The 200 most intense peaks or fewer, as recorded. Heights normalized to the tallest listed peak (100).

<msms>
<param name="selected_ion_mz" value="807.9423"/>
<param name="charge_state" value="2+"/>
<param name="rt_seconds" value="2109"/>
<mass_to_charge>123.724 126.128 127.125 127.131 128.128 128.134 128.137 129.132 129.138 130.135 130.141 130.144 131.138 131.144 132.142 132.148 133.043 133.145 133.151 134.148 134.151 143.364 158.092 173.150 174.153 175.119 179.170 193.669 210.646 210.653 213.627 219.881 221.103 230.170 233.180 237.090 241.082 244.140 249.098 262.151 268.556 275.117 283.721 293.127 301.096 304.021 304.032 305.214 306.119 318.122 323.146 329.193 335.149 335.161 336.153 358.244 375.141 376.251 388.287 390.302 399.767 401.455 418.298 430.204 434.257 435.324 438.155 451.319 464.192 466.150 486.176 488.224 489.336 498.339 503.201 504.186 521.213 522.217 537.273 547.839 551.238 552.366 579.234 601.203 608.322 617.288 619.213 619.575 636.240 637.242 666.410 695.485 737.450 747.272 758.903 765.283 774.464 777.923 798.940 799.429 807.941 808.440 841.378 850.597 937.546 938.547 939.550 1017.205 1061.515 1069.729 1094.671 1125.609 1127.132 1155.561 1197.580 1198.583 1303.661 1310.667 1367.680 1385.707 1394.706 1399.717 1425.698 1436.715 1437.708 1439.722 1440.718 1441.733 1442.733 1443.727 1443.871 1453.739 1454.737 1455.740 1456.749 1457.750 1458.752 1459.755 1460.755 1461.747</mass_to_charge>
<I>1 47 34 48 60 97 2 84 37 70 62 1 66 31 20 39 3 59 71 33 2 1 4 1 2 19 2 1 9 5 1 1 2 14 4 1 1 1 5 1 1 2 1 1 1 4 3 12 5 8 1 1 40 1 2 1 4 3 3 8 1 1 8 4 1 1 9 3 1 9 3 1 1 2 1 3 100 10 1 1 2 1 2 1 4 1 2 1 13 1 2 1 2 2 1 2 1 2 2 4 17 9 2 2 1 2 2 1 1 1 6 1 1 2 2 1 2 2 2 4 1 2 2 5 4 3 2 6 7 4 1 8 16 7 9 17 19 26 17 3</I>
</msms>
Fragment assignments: 175.119 is y1 +R; 335.149 is y2 +C(+57.02); 464.192 is y3 +E; 521.213 is y4 +G; 636.240 is y5 +N(+0.98); 765.283 is y6 +E; 1197.580 is y7 +K(+304.21); 418.298 is b1 +(+304.21)-I; 850.597 is b2 +K(+304.21); 1094.671 is b4 +EN(+0.98); 547.839 is b4++; 158.092 is y1-NH3; 318.122 is y2-NH3; 503.201 is y4-H2O; 504.186 is y4-NH3; 619.213 is y5-NH3; 747.272 is y6-H2O; 390.302 is a1; 798.940 is parent-H2O++; 799.429 is parent-NH3++; 807.941 is parent++; 133.043 is C(cam) immonium; 305.214 is whole tag; 126.128 is reporter ion; 127.125 is reporter ion; 127.131 is reporter ion; 128.128 is reporter ion; 128.134 is reporter ion; 128.137 is reporter ion; 129.132 is reporter ion; 129.138 is reporter ion; 130.135 is reporter ion; 130.141 is reporter ion; 130.144 is reporter ion; 131.138 is reporter ion; 131.144 is reporter ion; 132.142 is reporter ion; 132.148 is reporter ion; 133.145 is reporter ion; 133.151 is reporter ion; 134.148 is reporter ion; 134.151 is reporter ion; 336.153 is y2 13C; 522.217 is y4 13C; 637.242 is y5 13C; 808.440 is parent++ 13C; 1198.583 is y7 13C
Putative IDs:
* (+304.21)-IK(+304.21)EN(+0.98)GEC(+57.02)R, 99%
Mods: a TMTpro tag on the N-terminus, a TMTpro tag on K2, deamidation on N4 and carbamidomethylation on C7
Theoretical neutral mass: 1613.8692 Da
Matched intensity: 78%
Observed mass: 1613.870 Da

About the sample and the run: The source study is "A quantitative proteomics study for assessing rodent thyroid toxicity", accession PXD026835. Sample origin: Rattus norvegicus. Experimental condition: strain: Wistar (RjHan:WI), male; material: liver; fraction: 2. Digested with trypsin. The peptide ions were fragmented by HCD; the mass spectrometer was Q Exactive HF.